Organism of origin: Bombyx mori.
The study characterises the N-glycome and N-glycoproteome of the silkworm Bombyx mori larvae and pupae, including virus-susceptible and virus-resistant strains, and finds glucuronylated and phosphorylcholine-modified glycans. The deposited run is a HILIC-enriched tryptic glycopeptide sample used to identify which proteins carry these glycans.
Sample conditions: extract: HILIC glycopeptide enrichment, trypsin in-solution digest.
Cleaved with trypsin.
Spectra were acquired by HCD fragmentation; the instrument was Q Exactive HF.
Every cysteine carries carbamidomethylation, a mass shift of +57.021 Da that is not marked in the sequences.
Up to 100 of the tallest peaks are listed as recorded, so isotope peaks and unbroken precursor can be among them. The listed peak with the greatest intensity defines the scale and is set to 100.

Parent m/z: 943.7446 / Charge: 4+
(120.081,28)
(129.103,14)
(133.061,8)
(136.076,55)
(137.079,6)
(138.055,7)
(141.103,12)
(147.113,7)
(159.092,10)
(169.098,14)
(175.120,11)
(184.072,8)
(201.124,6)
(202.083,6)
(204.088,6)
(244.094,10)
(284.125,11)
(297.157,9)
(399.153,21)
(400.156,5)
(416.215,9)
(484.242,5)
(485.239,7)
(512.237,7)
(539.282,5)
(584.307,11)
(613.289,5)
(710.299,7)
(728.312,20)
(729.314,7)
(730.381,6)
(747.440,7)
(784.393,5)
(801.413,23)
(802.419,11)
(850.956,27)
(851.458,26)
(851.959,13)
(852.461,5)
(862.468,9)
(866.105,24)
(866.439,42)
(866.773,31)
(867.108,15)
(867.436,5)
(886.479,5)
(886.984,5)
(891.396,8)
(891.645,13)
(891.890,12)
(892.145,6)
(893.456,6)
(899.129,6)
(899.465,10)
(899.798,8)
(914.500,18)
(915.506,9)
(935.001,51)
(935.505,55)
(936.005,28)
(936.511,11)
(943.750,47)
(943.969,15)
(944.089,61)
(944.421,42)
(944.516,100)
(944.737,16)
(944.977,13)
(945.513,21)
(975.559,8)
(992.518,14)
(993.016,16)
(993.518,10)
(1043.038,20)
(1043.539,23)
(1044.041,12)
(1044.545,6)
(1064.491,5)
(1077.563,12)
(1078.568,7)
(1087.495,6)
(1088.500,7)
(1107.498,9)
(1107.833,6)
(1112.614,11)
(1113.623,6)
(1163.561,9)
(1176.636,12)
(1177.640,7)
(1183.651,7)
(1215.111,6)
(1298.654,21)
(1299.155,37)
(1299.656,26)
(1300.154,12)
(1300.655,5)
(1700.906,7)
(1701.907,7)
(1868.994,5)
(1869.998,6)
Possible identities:
1. AGSITSVQAVYVPADDLTDPAPATTFAHLDATTVLSR (0.90)
Mods: none | Chemical formula: C166H263N43O57 | Calculated mass: 3770.9003 Da | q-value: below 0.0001 | Observed mass: 3770.949 Da | Order not shown by the fragments: A1-V10, P13-L17, P22-F26, A31-S36
Peaks accounted for: Imm-F 120.081 | Imm-Y 136.076 | Imm-Y M+1 137.079 | internal-PA-CO 141.103 | internal-PA 169.098 | y1 175.120 | internal-SI 201.124 | internal-PAD 284.125 | internal-PADD 399.153 | internal-PADD M+1 400.156 | internal-TSVQ 416.215 | internal-PADDL 512.237 | internal-PAPATT 539.282 | internal-PADDLT 613.289 | y7 747.440 | y16++ 850.956 | y16++ M+1 851.458 | y16++ M+2 851.959 | y16++ M+3 852.461 | y8 862.468 | y25+++ 866.105 | y25+++ M+1 866.439 | y25+++ M+2 866.773 | y25+++ M+3 867.108 | y17++ 886.479 | y17++ M+1 886.984 | y26+++ 899.129 | y26+++ M+1 899.465 | y26+++ M+2 899.798 | b10 914.500 | b10 M+1 915.506 | y18++ 935.001 | y18++ M+1 935.505 | y18++ M+2 936.005 | y18++ M+3 936.511 | y9 975.559 | y19++ 992.518 | y19++ M+1 993.016 | y19++ M+2 993.518 | y20++ 1043.038 | y20++ M+1 1043.539 | y20++ M+2 1044.041 | y20++ M+3 1044.545 | b11 1077.563 | b11 M+1 1078.568 | y10 1112.614 | y10 M+1 1113.623 | b12 1176.636 | b12 M+1 1177.640 | y11 1183.651 | y25++ 1298.654 | y25++ M+1 1299.155 | y25++ M+2 1299.656 | y25++ M+3 1300.154 | y16 1700.906 | y16 M+1 1701.907 | y18 1868.994 | y18 M+1 1869.998